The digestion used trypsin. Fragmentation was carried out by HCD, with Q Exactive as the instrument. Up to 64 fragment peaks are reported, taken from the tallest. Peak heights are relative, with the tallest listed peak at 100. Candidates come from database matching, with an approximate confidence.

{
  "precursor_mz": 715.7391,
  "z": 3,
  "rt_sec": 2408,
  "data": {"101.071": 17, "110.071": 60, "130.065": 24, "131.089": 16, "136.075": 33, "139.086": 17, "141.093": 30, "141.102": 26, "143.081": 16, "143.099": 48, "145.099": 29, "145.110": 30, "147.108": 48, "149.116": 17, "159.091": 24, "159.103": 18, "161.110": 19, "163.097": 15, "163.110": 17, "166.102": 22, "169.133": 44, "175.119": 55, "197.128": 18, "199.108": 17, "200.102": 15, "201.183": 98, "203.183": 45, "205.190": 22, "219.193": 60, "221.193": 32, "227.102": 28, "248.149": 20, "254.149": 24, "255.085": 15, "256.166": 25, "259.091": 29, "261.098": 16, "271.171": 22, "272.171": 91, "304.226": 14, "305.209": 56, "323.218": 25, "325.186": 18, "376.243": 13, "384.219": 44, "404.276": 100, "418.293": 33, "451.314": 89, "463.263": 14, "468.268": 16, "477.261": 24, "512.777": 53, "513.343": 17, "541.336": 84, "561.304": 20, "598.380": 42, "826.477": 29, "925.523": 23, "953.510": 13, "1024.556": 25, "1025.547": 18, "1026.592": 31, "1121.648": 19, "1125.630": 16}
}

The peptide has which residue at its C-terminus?
Residue: lysine (K).

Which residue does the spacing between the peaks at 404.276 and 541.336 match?
The difference is 137.060, which corresponds to histidine (H), residue mass 137.059.

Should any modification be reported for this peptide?
Yes, it is modified: an iTRAQ 8-plex tag on the N-terminus and an iTRAQ 8-plex tag on K14.

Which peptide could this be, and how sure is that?
[+304.2054]-VHPEWAPVGAAQFK[+304.2054], probability 99%

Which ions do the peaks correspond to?
404.276 -> b1, 451.314 -> y1, 541.336 -> b2, 110.071 -> Imm-H, 305.209 -> intact tag, 512.777 -> b6^2+, 384.219 -> b4^2+, 598.380 -> y2, 1024.556 -> b6, 159.091 -> Imm-W, 477.261 -> b5^2+, 254.149 -> PVG internal, 925.523 -> y6, 271.171 -> b2^2+, 561.304 -> b7^2+, 1121.648 -> y8, 325.186 -> APVG internal, 101.071 -> Imm-Q, 513.343 -> a2, 200.102 -> GAA internal, 463.263 -> y6^2+, 953.510 -> b5

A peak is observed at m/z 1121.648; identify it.
m/z 1121.648 = y8; the last 8 residues (PVGAAQFK), charge 1+.